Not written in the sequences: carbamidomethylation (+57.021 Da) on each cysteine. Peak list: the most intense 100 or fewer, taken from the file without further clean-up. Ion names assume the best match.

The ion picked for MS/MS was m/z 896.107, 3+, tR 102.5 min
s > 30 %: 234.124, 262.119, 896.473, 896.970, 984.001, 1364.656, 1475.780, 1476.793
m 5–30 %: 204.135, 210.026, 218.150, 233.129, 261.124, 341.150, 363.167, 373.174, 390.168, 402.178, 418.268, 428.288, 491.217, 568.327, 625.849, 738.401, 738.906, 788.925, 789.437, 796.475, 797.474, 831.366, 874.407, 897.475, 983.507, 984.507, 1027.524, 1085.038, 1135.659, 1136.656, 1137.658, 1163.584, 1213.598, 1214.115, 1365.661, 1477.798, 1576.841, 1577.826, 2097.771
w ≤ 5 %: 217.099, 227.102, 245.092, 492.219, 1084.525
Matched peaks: {"204.135": "y2", "418.268": "y4", "796.475": "y7", "1135.659": "y10", "568.327": "y10^2", "1475.780": "y13", "738.401": "y13^2", "1576.841": "y14", "788.925": "y14^2", "983.507": "y17^2", "1084.525": "y19^2", "262.119": "b2", "363.167": "b3", "245.092": "b2-NH3", "402.178": "b4-H2O", "234.124": "a2", "227.102": "int(PE)", "233.129": "int(PY-CO)", "261.124": "int(PY)", "373.174": "int(TGVD)", "390.168": "int(PYE)", "491.217": "int(PYET)", "492.219": "int(PYET) 13C", "797.474": "y7 13C", "984.001": "y17^2 13C", "984.507": "y17^2 13C2", "1136.656": "y10 13C", "1137.658": "y10 13C2", "1476.793": "y13 13C", "1477.798": "y13 13C2"}
Candidate: NFTGVDSPYETPENPEIHLQTLGK
Confidence: probable
Modifications: none
Molecular formula: C119H180N30O41
Monoisotopic mass: 2685.2922 Da
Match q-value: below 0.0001

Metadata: Cleavage enzyme: trypsin. Measured on Q Exactive.